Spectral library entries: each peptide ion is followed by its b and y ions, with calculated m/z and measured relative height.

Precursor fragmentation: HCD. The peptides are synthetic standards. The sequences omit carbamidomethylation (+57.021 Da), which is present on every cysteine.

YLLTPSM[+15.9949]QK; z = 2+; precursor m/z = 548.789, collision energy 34
mz[147.113]=2.1 y1
mz[275.171]=4.6 y2
mz[277.155]=74.7 b2
mz[303.649]=15.3 y5 2+
mz[354.173]=1.8 y6 2+
mz[390.239]=7.1 b3
mz[422.207]=9.6 y3
mz[491.286]=3.4 b4
mz[509.239]=12.5 y4
mz[606.292]=100.0 y5
mz[707.339]=37.2 y6
mz[820.423]=41.3 y7
mz[933.507]=5.3 y8

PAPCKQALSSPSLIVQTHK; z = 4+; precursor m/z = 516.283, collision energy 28
mz[147.113]=16.4 y1
mz[169.097]=49.6 b2
mz[284.172]=5.6 y2
mz[306.677]=16.1 y5 2+
mz[341.671]=3.3 b6 2+
mz[363.219]=12.1 y6 2+
mz[377.189]=4.9 b7 2+
mz[385.219]=13.6 y3
mz[419.761]=3.3 y7 2+
mz[426.181]=5.7 b4
mz[433.731]=2.7 b8 2+
mz[477.247]=4.6 b9 2+
mz[511.803]=42.4 y9 2+
mz[513.278]=30.8 y4
mz[520.763]=13.5 b10 2+
mz[554.276]=7.2 b5
mz[555.319]=10.5 y10 2+
mz[569.290]=2.9 b11 2+
mz[598.835]=23.5 y11 2+
mz[599.661]=4.9 y16 3+
mz[612.346]=78.9 y5
mz[612.806]=33.0 b12 2+
mz[632.012]=100.0 y17 3+
mz[639.340]=13.9 b18 3+
mz[655.377]=20.8 y12 2+
mz[655.691]=13.8 y18 3+
mz[669.348]=23.8 b13 2+
mz[690.896]=5.6 y13 2+
mz[725.430]=31.9 y6
mz[725.890]=7.2 b14 2+
mz[838.515]=6.2 y7
mz[925.547]=4.9 y8
mz[1022.599]=7.0 y9
mz[1040.519]=2.4 b10
mz[1196.663]=2.7 y11

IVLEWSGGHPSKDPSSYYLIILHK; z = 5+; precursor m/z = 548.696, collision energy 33
mz[147.113]=33.2 y1
mz[213.160]=100.0 b2
mz[255.674]=5.9 y4 2+
mz[284.172]=55.9 y2
mz[326.244]=9.0 b3
mz[368.758]=6.5 y6 2+
mz[397.256]=37.4 y3
mz[445.255]=5.3 y11 3+
mz[510.340]=67.8 y4
mz[623.424]=67.7 y5
mz[633.344]=5.7 y16 3+
mz[652.351]=7.3 y17 3+
mz[667.379]=20.4 y11 2+
mz[700.369]=31.0 y19 3+
mz[736.508]=40.6 y6
mz[762.395]=34.0 y20 3+
mz[880.983]=17.3 y15 2+
mz[899.571]=30.7 y7
mz[1050.050]=6.6 y19 2+
mz[1062.635]=8.0 y8
mz[1149.667]=7.7 y9
mz[1333.751]=7.9 y11

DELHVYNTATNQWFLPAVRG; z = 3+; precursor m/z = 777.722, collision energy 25
mz[232.140]=9.5 y2
mz[245.077]=1.5 b2
mz[250.153]=10.8 y5 2+
mz[306.695]=3.3 y6 2+
mz[331.209]=2.2 y3
mz[358.161]=1.3 b3
mz[402.246]=2.9 y4
mz[473.269]=6.0 y8 2+
mz[486.725]=2.6 b8 2+
mz[495.220]=4.3 b4
mz[499.299]=100.0 y5
mz[522.243]=3.4 b9 2+
mz[537.298]=1.8 y9 2+
mz[572.767]=5.7 b10 2+
mz[594.288]=7.0 b5
mz[612.383]=44.8 y6
mz[629.789]=6.2 b11 2+
mz[644.844]=1.3 y11 2+
mz[693.818]=40.2 b12 2+
mz[757.352]=6.5 b6
mz[759.451]=87.9 y7
mz[786.857]=30.8 b13 2+
mz[860.392]=9.6 b14 2+
mz[871.394]=5.2 b7
mz[916.934]=5.9 b15 2+
mz[945.531]=38.8 y8
mz[972.442]=5.7 b8
mz[1043.479]=12.5 b9
mz[1073.589]=5.3 y9
mz[1144.527]=7.4 b10
mz[1187.632]=2.5 y10
mz[1258.570]=3.9 b11
mz[1288.680]=2.2 y11
mz[1386.628]=9.7 b12

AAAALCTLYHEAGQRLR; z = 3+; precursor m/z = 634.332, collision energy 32
mz[143.081]=36.6 b2
mz[175.119]=25.1 y1
mz[214.119]=53.9 b3
mz[285.156]=23.6 b4
mz[565.297]=11.3 y9 2+
mz[621.839]=6.4 y10 2+
mz[672.363]=42.6 y11 2+
mz[752.378]=100.0 y12 2+
mz[808.920]=88.2 y13 2+
mz[844.438]=59.1 y14 2+
mz[879.957]=63.4 y15 2+
mz[915.476]=10.0 y16 2+